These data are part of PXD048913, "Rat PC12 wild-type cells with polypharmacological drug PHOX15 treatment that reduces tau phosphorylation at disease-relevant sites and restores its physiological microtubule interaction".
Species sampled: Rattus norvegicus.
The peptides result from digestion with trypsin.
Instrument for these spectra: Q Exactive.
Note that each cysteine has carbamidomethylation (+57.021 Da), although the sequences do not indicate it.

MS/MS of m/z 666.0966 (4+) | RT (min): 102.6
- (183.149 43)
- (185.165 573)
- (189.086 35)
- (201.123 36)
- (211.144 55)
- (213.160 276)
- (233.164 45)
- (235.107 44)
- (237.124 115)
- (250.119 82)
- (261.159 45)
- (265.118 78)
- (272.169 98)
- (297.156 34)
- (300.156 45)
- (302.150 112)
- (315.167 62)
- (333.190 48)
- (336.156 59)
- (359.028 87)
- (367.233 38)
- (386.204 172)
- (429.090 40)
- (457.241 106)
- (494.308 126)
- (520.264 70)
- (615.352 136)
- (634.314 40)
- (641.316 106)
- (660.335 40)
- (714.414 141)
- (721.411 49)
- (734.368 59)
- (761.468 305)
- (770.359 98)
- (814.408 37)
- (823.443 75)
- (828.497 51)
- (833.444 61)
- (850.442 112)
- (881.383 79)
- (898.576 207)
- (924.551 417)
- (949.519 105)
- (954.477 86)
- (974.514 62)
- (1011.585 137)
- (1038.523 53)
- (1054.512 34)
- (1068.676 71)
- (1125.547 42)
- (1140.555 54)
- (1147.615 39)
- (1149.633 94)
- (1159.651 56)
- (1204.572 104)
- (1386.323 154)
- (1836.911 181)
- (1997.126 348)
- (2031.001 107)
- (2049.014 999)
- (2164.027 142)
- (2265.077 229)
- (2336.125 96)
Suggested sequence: IVLATDPDADRLAVAELQENGHWK (prob. 90%)
Modifications: none | Chemical formula: C117H185N33O38 | Theoretical neutral mass: 2660.3558 Da | Precursor error: +0.6 ppm | Intensity explained: 39% | Cleavages seen: 10 of 23 | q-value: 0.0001 | Order not fixed by the main ion series: I1-V2, P7-D8, A9-A15, E16-Q18, N20-H22, W23-K24
What each peak is:
* 185.165 = a2
* 213.160 = b2
* 300.156 = int VAE
* 333.190 = y2
* 641.316 = y5
* 770.359 = y6
* 881.383 = y7-NH3
* 1140.555 = y9
* 1836.911 = y16
* 2031.001 = y18-H2O
* 2049.014 = y18
* 2164.027 = y19
* 2265.077 = y20
* 2336.125 = y21